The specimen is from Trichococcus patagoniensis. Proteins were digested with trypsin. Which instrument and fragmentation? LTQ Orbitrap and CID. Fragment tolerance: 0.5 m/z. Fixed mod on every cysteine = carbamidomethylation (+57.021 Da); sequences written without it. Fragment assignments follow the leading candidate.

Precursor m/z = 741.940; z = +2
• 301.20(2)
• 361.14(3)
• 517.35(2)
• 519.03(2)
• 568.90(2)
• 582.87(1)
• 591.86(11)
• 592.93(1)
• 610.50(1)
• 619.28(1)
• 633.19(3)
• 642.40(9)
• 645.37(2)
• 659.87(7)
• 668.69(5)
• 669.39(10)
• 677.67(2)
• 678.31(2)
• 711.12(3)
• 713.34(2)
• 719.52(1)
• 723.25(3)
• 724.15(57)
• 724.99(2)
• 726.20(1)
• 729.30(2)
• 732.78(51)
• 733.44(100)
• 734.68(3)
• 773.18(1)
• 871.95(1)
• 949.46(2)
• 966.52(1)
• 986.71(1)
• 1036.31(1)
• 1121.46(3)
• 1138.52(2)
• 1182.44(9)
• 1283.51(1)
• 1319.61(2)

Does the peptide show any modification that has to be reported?
No, there is none to report.

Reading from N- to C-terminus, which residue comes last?
It is lysine (K).

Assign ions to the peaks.
732.78 p-H2O++; 591.86 y12++; 1182.44 y12; 642.40 y13++; 1121.46 b12-NH3; 1319.61 b14-NH3; 1138.52 b12; 677.67 y14++; 645.37 y6; 966.52 b10

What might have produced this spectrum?
1. QATPGGVVKKGDVVK	almost certain, 99%

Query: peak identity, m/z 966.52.
The ion observed at m/z 966.52 is b10. It represents the first 10 residues (QATPGGVVKK), charge 1+.